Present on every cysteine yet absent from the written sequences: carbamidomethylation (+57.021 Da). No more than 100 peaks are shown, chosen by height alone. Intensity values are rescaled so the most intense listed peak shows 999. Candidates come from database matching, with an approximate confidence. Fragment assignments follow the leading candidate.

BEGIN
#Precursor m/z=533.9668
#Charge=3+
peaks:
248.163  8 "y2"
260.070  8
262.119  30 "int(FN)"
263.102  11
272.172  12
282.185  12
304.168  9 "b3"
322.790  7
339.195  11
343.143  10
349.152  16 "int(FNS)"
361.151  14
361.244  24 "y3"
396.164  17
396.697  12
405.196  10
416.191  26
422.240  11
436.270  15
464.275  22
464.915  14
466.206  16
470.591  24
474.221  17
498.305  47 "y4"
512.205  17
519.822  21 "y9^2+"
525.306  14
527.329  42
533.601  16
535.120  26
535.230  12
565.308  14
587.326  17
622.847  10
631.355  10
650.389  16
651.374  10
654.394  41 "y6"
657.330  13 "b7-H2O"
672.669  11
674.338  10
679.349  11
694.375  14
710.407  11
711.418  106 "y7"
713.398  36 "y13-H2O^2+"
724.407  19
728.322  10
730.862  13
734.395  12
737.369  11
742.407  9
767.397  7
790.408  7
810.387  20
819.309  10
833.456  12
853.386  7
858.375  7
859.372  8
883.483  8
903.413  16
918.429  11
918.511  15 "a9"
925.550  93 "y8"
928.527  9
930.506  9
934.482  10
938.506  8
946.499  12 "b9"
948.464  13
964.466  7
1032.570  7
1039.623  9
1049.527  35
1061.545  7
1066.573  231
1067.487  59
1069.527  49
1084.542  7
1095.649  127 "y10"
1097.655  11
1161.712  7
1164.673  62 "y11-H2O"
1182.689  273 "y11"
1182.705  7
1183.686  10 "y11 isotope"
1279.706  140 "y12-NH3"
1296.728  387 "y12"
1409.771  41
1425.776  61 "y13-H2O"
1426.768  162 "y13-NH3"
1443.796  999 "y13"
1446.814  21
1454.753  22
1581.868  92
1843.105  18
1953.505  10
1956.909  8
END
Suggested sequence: GVFNSGLK[hydroxyisobutyryl]GGVHLTK
Certainty: 0.90
PTMs: hydroxyisobutyrylation on K8
Molecular formula: C72H118N20O21
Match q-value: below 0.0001
Taxon: Mus musculus
Precursor neutral mass: 1598.879 Da

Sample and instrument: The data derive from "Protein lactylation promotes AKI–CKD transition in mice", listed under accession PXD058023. Species sampled: Mus musculus. Experimental condition: material: kidney. The proteins were cleaved with trypsin. The mass spectrometer was timsTOF Pro. Multiply charged fragments may be listed at their singly charged m/z, since the data were charge-deconvoluted.